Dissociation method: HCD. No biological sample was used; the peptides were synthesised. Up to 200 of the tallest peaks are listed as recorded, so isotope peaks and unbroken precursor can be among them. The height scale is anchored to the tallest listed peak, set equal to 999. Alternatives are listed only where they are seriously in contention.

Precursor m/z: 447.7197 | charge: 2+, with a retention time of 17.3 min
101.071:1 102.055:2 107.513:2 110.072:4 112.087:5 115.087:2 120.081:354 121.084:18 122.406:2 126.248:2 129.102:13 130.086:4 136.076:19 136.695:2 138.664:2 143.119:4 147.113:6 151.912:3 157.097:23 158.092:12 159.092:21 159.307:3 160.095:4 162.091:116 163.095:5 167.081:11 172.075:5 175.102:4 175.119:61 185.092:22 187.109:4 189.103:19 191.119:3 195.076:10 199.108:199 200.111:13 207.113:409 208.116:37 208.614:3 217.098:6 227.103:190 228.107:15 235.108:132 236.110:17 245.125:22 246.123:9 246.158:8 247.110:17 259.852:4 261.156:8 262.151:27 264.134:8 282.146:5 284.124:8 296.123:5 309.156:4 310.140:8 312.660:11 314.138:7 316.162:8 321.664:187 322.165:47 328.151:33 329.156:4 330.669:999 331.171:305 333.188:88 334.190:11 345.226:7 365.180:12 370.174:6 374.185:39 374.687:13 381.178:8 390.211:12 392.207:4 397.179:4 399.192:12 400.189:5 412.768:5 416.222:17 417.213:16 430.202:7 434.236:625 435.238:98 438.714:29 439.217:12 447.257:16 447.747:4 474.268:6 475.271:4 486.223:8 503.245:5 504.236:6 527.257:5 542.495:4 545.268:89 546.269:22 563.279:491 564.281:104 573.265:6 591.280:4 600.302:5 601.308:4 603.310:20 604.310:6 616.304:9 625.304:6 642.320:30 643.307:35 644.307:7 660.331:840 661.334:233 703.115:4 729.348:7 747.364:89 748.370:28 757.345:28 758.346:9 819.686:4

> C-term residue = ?
Arginine (R).

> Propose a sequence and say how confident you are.
FSPETASR
Reliability: 99%
Lower-ranked matches: n/a

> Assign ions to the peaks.
330.67 -> y6^2 | 660.33 -> y6 | 434.24 -> y4 | 563.28 -> y5 | 207.11 -> a2 | 120.08 -> immonium F | 331.17 -> y6^2 M+1 | 661.33 -> y6 M+1 | 199.11 -> int. PE-28 | 227.10 -> int. PE | 321.66 -> y6-18^2 | 235.11 -> b2 | 564.28 -> y5 M+1 | 435.24 -> y4 M+1 | 545.27 -> y5-18 | 747.36 -> y7 | 333.19 -> y3 | 175.12 -> y1 | 322.17 -> y6-18^2 M+1 | 374.19 -> y7^2 | 208.12 -> a2 M+1 | 643.31 -> y6-17 | 328.15 -> int. PET | 642.32 -> y6-18 | 438.71 -> parent-18^2 | 748.37 -> y7 M+1 | 262.15 -> y2 | 157.10 -> int. SP-28 | 245.13 -> y2-17 | 185.09 -> int. SP | 546.27 -> y5-18 M+1 | 121.08 -> immonium F M+1 | 236.11 -> b2 M+1 | 416.22 -> y4-18 | 417.21 -> y4-17 | 228.11 -> int. PE M+1 | 374.69 -> y7^2 M+1 | 200.11 -> int. PE-28 M+1 | 365.18 -> y7-18^2 | 439.22 -> parent-18^2 M+1 | 158.09 -> y1-17 | 167.08 -> int. SP-18 | 334.19 -> y3 M+1 | 310.14 -> int. PET-18 | 486.22 -> int. PETAS | 316.16 -> y3-17 | 644.31 -> y6-17 M+1 | 729.35 -> y7-18 | 217.10 -> b2-18 | 112.09 -> immonium R-17 | 282.15 -> y5^2 | 329.16 -> int. PET M+1 | 208.61 -> y4-18^2 | 102.06 -> immonium E